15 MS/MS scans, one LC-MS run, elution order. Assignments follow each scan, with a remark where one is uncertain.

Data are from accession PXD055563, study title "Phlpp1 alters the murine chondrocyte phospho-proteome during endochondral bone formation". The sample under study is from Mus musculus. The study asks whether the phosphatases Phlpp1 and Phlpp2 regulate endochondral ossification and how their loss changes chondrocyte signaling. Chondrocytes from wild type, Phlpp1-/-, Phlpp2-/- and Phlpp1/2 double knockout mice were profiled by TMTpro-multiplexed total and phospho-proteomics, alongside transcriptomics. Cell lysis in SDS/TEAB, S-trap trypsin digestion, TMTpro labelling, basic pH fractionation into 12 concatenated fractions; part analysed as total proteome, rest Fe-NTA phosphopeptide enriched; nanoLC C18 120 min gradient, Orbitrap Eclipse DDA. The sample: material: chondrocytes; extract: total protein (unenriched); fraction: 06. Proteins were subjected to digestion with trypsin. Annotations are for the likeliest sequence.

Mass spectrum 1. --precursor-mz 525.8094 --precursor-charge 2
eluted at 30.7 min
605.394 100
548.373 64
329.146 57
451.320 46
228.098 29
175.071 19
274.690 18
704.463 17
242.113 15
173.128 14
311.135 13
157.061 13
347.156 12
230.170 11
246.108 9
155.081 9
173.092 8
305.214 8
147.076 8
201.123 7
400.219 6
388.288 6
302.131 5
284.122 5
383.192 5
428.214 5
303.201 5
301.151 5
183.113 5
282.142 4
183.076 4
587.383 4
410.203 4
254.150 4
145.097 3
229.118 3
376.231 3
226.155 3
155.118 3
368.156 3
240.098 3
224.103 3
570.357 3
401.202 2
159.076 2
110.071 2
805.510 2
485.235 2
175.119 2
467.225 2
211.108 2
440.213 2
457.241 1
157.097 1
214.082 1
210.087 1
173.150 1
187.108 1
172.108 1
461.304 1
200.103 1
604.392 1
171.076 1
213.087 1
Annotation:
451.320: y1 +K[+304.2071]
548.373: y2 +P
605.394: y3 +G
704.463: y4 +V
805.510: y5 +T
175.071: b2 +SS
246.108: b3 +A
347.156: b4 +T
587.383: y3-H2O
157.061: b2-H2O
228.098: b3-H2O
329.146: b4-H2O
428.214: b5-H2O
485.235: b6-H2O
147.076: a2
145.097: internal AT-CO
155.081: internal GP
157.097: internal VG
159.076: internal SA
173.092: internal AT
173.128: internal TV-CO
183.113: internal TV-H2O
201.123: internal TV
254.150: internal VGP
305.214: tag ion
Top candidate: SSATVGPK[+304.2071]
ID confidence: almost certain, 99%

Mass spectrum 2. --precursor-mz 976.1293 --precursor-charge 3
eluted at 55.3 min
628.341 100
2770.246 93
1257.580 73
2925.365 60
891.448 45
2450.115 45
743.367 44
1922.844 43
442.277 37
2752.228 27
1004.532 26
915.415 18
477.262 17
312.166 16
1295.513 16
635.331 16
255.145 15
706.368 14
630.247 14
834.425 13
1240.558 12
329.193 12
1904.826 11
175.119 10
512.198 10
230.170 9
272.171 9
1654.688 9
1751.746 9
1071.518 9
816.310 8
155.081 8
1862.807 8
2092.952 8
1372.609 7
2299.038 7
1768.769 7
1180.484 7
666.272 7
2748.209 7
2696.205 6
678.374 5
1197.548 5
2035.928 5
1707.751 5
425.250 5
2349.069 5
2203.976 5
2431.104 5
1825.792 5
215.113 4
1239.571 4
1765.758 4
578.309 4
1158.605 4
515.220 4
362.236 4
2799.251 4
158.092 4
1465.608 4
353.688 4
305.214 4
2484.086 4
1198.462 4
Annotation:
175.119: y1 +R
272.171: y2 +P
329.193: y3 +G
442.277: y4 +I
628.341: y6 +GE
743.367: y7 +D
915.415: y9 +GD
1071.518: y10 +R
1257.580: y12 +GE
1372.609: y13 +D
1768.769: y17
1825.792: y18 +G
1922.844: y19 +P
2035.928: y20 +L
2092.952: y21 +G
2349.069: y24 +GAQ
2450.115: y25 +T
362.236: b1 +[+304.2071]-G
477.262: b2 +D
578.309: b3 +T
635.331: b4 +G
706.368: b5 +A
834.425: b6 +Q
891.448: b7 +G
1004.532: b8 +L
1158.605: b10 +PG
2299.038: b21
158.092: y1-NH3
255.145: y2-NH3
312.166: y3-NH3
425.250: y4-NH3
1239.571: y12-H2O
1240.558: y12-NH3
1654.688: y16-NH3
1751.746: y17-NH3
1904.826: y19-H2O
2203.976: y22-NH3
678.374: a5
155.081: internal PG
512.198: internal PP[+15.9949]GED
305.214: tag ion
Top candidate: [+304.2071]-GDTGAQGLPGPP[+15.9949]GEDGERGDDGEIGPR
ID confidence: more likely than not, 70%
Lower-ranked matches: anything else (less likely, 30%)

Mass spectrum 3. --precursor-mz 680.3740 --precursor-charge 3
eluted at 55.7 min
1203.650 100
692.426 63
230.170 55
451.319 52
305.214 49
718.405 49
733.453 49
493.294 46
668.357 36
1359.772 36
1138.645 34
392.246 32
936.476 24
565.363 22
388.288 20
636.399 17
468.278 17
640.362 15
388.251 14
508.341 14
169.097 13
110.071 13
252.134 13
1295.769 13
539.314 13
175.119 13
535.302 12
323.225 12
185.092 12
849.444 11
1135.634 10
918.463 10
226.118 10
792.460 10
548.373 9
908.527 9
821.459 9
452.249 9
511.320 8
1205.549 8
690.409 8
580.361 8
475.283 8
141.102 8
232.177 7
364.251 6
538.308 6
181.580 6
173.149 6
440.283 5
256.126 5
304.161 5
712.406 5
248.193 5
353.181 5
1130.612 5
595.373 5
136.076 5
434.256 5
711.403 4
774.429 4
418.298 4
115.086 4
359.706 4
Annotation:
451.319: y1 +K[+304.2071]
565.363: y2 +N
636.399: y3 +A
733.453: y4 +P
468.278: y6++ +TT
392.246: b1 +[+304.2071]-S
493.294: b2 +T
718.405: b4 +PQ
849.444: b5 +M
936.476: b6 +S
475.283: b2-H2O
918.463: b6-H2O
364.251: a1
690.409: a4
305.214: tag ion
Top candidate: [+304.2071]-STPQMSPATTPANK[+304.2071]
ID confidence: almost certain, 99%

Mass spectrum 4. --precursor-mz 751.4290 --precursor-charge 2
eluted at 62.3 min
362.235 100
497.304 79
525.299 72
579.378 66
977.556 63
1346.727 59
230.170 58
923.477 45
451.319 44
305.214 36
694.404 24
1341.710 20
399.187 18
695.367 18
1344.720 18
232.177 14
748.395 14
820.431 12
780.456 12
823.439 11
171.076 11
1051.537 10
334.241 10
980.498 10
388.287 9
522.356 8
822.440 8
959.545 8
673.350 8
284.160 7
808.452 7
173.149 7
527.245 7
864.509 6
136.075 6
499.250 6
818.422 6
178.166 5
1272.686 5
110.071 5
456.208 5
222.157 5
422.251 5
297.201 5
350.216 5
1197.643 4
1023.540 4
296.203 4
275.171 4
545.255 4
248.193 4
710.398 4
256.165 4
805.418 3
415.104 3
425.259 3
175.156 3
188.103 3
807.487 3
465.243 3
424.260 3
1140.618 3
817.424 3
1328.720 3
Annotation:
451.319: y1 +K[+304.2071]
522.356: y2 +A
579.378: y3 +G
694.404: y4 +D
807.487: y5 +L
864.509: y6 +G
977.556: y7 +P[+15.9949]
1140.618: y8 +Y
362.235: b1 +[+304.2071]-G
525.299: b2 +Y
695.367: b4 +P[+15.9949]G
808.452: b5 +L
923.477: b6 +D
980.498: b7 +G
1051.537: b8 +A
959.545: y7-H2O
334.241: a1
497.304: a2
780.456: a5
1023.540: a8
171.076: internal P[+15.9949]G
284.160: internal P[+15.9949]GL
399.187: internal P[+15.9949]GLD
456.208: internal P[+15.9949]GLDG
527.245: internal P[+15.9949]GLDGA
136.075: imm Y
305.214: tag ion
Top candidate: [+304.2071]-GYP[+15.9949]GLDGAK[+304.2071]
ID confidence: highly likely, 90%

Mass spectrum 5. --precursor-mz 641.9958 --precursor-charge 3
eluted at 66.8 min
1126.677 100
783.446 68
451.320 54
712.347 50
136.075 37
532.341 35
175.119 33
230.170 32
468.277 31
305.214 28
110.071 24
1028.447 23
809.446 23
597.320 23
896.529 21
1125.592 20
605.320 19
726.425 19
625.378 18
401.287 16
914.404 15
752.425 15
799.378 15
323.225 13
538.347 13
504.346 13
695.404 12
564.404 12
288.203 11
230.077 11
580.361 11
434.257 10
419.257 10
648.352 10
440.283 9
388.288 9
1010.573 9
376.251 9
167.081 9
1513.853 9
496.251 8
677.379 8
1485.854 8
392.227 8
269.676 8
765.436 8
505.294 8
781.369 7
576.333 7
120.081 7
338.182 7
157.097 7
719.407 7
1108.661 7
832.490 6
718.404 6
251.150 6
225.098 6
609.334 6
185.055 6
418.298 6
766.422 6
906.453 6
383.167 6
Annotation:
175.119: y1 +R
288.203: y2 +L
401.287: y3 +L
538.347: y4 +H
269.676: y4++
625.378: y5 +S
726.425: y6 +T
783.446: y7 +G
392.227: y7++
896.529: y8 +L
1010.573: y9 +N
1125.592: y10 +N[+0.9840]
468.277: b1 +[+304.2071]-Y
597.320: b2 +E
712.347: b3 +D
799.378: b4 +S
914.404: b5 +N[+0.9840]
1028.447: b6 +N
765.436: y7-H2O
766.422: y7-NH3
781.369: b4-H2O
440.283: a1
225.098: internal SH
230.077: internal N[+0.9840]N
251.150: internal HL
338.182: internal SHL
383.167: internal GTSH
110.071: imm H
136.075: imm Y
305.214: tag ion
Top candidate: [+304.2071]-YEDSN[+0.9840]NLGTSHLLR
ID confidence: almost certain, 98%

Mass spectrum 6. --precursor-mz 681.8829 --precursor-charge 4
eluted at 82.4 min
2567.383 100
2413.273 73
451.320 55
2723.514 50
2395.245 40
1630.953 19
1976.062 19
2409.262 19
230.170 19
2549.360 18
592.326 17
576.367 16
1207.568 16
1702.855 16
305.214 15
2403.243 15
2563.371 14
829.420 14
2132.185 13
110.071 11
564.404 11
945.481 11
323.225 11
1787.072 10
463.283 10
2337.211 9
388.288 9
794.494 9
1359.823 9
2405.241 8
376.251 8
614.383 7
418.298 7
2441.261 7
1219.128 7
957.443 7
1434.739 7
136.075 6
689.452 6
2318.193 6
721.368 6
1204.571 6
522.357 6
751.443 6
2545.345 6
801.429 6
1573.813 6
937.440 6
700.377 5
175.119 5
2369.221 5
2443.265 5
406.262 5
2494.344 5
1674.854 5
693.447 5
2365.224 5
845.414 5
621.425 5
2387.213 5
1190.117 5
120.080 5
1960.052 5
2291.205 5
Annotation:
451.320: y1 +K[+304.2071]
564.404: y2 +L
693.447: y3 +E
794.494: y4 +T
1787.072: y12
2132.185: y15 +ETD
376.251: b1 +[+304.2071]-A
592.326: b3 +TD
721.368: b4 +E
937.440: b6 +TD
1434.739: b10
1573.813: b11-NH3
1702.855: b12-NH3
2723.514: prec
305.214: tag ion
Top candidate: [+304.2071]-ATDETDRDIIREPLTELK[+304.2071] with an M+1 precursor
ID confidence: almost certain, 99%

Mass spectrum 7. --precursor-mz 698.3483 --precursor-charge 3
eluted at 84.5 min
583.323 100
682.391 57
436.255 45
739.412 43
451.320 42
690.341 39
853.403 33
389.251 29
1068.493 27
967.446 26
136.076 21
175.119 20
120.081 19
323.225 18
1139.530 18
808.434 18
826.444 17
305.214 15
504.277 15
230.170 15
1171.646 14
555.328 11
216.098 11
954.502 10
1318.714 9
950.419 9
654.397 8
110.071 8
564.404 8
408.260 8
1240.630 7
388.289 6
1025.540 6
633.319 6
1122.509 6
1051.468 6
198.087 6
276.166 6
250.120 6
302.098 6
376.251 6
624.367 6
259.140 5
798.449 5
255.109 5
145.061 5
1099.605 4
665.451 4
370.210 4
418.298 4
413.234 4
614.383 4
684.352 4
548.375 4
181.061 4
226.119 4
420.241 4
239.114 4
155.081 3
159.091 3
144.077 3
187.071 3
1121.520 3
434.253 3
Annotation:
175.119: y1 +R
276.166: y2 +T
389.251: y3 +L
504.277: y4 +D
633.319: y5 +E
690.341: y6 +G
853.403: y7 +Y
967.446: y8 +N
1068.493: y9 +T
1139.530: y10 +A
436.255: b1 +[+304.2071]-M
583.323: b2 +F
682.391: b3 +V
739.412: b4 +G
826.444: b5 +S
954.502: b6 +Q
1025.540: b7 +A
1240.630: b9 +TN
259.140: y2-NH3
950.419: y8-NH3
1051.468: y9-NH3
1121.520: y10-H2O
1122.509: y10-NH3
808.434: b5-H2O
408.260: a1
555.328: a2
654.397: a3
798.449: a5
145.061: internal GS
187.071: internal GE
198.087: internal SQ-H2O
216.098: internal SQ
302.098: internal GED
120.081: imm F
136.076: imm Y
305.214: tag ion
Top candidate: [+304.2071]-MFVGSQATNYGEDLTR
ID confidence: almost certain, 99%

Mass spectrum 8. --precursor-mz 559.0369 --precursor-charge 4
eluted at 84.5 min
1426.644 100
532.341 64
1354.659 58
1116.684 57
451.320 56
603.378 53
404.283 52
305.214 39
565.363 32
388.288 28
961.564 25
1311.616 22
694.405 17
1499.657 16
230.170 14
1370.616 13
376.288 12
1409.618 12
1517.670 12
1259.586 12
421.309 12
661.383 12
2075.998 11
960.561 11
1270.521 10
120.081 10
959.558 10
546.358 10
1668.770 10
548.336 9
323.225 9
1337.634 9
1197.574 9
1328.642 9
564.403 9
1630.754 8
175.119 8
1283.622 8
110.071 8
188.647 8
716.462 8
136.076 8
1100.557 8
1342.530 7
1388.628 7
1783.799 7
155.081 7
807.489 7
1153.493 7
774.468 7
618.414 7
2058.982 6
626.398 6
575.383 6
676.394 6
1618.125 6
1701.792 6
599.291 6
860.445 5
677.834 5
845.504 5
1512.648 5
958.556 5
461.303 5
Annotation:
451.320: y1 +K[+304.2071]
565.363: y2 +N
694.405: y3 +E
807.489: y4 +L
1388.628: y9
1517.670: y10 +E
1630.754: y11 +L
1701.792: y12 +A
404.283: b1 +[+304.2071]-V
532.341: b2 +Q
603.378: b3 +A
716.462: b4 +L
845.504: b5 +E
1197.574: b8 +E[+37.9469]AN
1311.616: b9 +N
1426.644: b10 +D
1668.770: b12 +LE
548.336: y2-NH3
676.394: y3-H2O
1370.616: y9-H2O
1499.657: y10-H2O
1409.618: b10-NH3
376.288: a1
575.383: a3
1283.622: a9
305.214: tag ion
Top candidate: [+304.2071]-VQALEEANNDLENK[+304.2071] with a calcium ion in place of two protons (+37.947 Da) (unlocalised)
ID confidence: highly likely, 90%

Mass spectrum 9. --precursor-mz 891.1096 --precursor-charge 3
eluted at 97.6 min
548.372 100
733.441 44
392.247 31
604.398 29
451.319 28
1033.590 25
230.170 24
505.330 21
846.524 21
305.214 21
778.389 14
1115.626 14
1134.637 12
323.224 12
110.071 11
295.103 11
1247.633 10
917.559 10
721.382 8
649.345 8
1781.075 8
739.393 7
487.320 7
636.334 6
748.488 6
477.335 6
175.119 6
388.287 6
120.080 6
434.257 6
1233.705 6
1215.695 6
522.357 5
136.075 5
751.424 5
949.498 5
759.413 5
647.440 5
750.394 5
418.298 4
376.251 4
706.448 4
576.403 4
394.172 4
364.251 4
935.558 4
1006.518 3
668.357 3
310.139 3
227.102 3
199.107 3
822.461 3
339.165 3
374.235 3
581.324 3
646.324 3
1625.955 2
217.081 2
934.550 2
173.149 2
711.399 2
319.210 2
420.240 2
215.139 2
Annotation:
175.119: y1 +R
646.324: y6
759.413: y7 +I
1247.633: y11
376.251: b1 +[+304.2071]-A
636.334: b3 +EM
949.498: b6 +VVD
136.075: imm Y
305.214: tag ion
Top candidate: [+304.2071]-AEMVVDPETM[+15.9949]PYLDIANQTGR with an M+1 precursor
ID confidence: more likely than not, 70%
Lower-ranked matches: [+304.2071]-AEMVVDP[+15.9949]ETMPYLDIANQTGR with an M+1 precursor (less likely, 5%); anything else (less likely, 25%)

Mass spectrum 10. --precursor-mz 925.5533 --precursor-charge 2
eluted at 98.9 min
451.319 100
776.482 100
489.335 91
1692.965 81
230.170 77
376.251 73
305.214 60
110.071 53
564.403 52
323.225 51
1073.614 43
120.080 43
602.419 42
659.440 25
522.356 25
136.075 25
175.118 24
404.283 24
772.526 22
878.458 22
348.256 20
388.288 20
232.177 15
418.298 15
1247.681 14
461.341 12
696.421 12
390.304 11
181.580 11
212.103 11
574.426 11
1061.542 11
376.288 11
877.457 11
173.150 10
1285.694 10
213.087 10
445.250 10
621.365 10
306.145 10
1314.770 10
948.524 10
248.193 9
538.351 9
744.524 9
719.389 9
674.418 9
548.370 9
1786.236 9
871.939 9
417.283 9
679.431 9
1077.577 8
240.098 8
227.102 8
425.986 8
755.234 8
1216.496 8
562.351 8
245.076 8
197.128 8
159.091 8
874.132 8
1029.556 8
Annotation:
451.319: y1 +K[+304.2071]
564.403: y2 +L
679.431: y3 +D
776.482: y4 +P
948.524: y6 +GD
1077.577: y7 +E
1247.681: y9 +GL
376.251: b1 +[+304.2071]-A
489.335: b2 +L
602.419: b3 +I
659.440: b4 +G
772.526: b5 +L
1073.614: b8 +EGD
1285.694: b10 +PD
348.256: a1
461.341: a2
574.426: a3
744.524: a5
213.087: internal DP
305.214: tag ion
Top candidate: [+304.2071]-ALIGLEGDPDLK[+304.2071] with an M+1 precursor
ID confidence: almost certain, 99%

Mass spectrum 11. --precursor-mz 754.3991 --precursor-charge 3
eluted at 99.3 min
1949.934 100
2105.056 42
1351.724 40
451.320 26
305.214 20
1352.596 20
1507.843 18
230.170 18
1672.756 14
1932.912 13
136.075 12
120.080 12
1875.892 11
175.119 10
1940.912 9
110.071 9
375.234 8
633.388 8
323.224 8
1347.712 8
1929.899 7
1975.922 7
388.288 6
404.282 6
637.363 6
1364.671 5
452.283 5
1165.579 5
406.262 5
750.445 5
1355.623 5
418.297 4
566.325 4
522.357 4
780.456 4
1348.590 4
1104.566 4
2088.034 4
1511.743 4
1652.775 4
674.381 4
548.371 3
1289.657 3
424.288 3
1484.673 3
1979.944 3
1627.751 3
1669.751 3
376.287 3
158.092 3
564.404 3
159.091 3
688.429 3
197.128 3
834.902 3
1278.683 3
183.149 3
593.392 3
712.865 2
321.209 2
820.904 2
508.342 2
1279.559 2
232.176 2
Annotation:
451.320: y1 +K[+304.2071]
522.357: y2 +A
593.392: y3 +A
1165.579: y8
1364.671: y10 +AQ
1511.743: y11 +F
452.283: b1 +[+304.2071]-F
566.325: b2 +N
637.363: b3 +A
750.445: b4 +L
424.288: a1
120.080: imm F
136.075: imm Y
305.214: tag ion
Top candidate: [+304.2071]-FNALFAQGNYSEAAK[+304.2071], carrying a sodium ion in place of a proton (+21.982 Da) at an undetermined site
ID confidence: more likely than not, 75%
Lower-ranked matches: anything else (less likely, 25%)

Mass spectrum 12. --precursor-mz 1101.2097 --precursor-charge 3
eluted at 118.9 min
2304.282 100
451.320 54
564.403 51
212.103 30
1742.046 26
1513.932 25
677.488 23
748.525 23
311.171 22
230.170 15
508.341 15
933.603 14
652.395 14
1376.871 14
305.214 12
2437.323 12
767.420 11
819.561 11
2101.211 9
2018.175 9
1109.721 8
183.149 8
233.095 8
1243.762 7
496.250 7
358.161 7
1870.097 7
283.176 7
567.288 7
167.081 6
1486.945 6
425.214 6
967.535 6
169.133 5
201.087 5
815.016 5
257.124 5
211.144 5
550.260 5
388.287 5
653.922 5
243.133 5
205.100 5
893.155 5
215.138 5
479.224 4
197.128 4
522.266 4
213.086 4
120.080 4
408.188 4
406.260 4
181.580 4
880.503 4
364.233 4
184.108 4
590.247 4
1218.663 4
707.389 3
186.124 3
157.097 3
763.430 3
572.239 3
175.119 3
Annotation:
451.320: y1 +K[+304.2071]
564.403: y2 +L
677.488: y3 +I
748.525: y4 +A
819.561: y5 +A
933.603: y6 +N
1243.762: y9 +PNV
233.095: b2 +TM
590.247: b5 +LED
572.239: b5-H2O
205.100: a2
257.124: internal NAA
311.171: internal PNV
358.161: internal LED
425.214: internal PNVN
496.250: internal PNVNA
567.288: internal PNVNAA
305.214: tag ion
Top candidate: TMLEDLGMDDEGDDDPVPLPNVNAAILK[+304.2071]
ID confidence: highly likely, 90%

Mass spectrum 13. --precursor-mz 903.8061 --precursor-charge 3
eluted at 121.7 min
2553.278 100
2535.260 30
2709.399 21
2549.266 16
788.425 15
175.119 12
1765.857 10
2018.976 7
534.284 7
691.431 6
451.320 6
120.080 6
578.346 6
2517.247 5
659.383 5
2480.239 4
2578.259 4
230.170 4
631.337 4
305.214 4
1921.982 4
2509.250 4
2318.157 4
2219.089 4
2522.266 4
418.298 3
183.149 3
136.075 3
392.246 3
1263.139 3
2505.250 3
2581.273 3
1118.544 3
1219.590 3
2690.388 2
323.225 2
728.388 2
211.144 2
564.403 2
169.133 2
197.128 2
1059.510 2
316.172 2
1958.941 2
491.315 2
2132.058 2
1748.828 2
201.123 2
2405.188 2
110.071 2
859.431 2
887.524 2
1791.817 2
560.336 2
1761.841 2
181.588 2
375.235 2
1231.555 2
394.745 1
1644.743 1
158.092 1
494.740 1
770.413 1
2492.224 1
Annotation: -
Top candidate: unknown

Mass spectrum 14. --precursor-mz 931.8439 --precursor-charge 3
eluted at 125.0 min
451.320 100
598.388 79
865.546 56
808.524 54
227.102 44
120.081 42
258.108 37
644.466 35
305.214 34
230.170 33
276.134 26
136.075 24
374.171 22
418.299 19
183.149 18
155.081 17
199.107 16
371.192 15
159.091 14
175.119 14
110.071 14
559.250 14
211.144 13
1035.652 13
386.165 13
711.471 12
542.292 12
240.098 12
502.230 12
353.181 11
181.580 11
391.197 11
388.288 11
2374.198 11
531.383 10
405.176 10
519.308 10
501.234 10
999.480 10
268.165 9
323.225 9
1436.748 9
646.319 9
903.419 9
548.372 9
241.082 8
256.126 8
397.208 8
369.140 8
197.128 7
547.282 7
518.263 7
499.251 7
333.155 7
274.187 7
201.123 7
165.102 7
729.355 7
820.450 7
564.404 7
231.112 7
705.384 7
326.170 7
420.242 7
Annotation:
451.320: y1 +K[+304.2071]
598.388: y2 +F
711.471: y3 +L
808.524: y4 +P
865.546: y5 +G
1035.652: y7 +GL
258.108: b2 +QE
371.192: b3 +I
518.263: b4 +F
646.319: b5 +Q
903.419: b7 +EQ
240.098: b2-H2O
241.082: b2-NH3
353.181: b3-H2O
501.234: b4-NH3
999.480: b8-NH3
155.081: internal GP
183.149: internal PL-CO
197.128: internal VP
199.107: internal PE-CO
211.144: internal PL
227.102: internal PE
268.165: internal AVP
276.134: internal FQ
326.170: internal VPE
333.155: internal FQG
374.171: internal PEF
386.165: internal QEQ
397.208: internal AVPE
405.176: internal FQE
499.251: internal QEQL
502.230: internal PEFQ
559.250: internal PEFQG
120.081: imm F
305.214: tag ion
Top candidate: QEIFQEQLAAVPEFQGLGPLFK[+304.2071]
ID confidence: almost certain, 99%

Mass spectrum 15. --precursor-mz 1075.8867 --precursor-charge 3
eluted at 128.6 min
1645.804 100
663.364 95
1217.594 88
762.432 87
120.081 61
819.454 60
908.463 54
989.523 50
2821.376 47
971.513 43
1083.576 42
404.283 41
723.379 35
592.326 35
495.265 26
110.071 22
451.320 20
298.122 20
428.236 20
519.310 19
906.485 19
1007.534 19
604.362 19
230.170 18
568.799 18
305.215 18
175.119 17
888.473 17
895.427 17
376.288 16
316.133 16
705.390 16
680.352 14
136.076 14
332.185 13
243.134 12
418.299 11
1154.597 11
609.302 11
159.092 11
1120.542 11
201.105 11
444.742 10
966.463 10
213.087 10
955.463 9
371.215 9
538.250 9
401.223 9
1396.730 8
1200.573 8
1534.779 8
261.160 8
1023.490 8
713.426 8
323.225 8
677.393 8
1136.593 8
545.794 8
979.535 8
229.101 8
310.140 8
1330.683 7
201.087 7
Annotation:
680.352: y5
908.463: y7 +VE
1023.490: y8 +D
1120.542: y9 +P
1217.594: y10 +P
609.302: y10++
1330.683: y11 +L
1645.804: y14 +PMS
592.326: b3 +[+304.2071]-GTE
663.364: b4 +A
762.432: b5 +V
819.454: b6 +G
906.485: b7 +S
1007.534: b8 +T
1154.597: b9 +F
1396.730: b11 +LE
1200.573: y10-NH3
888.473: b7-H2O
989.523: b8-H2O
1136.593: b9-H2O
979.535: a8
201.087: internal EA
201.105: internal PM-CO
213.087: internal PD
229.101: internal PM
243.134: internal LE
261.160: internal FL
298.122: internal PMS-H2O
310.140: internal PPD
316.133: internal PMS
538.250: internal PPDVE
120.081: imm F
305.215: tag ion
Top candidate: [+304.2071]-GTEAVGSTFLEAIPMSLPPDVEFNRPF
ID confidence: almost certain, 99%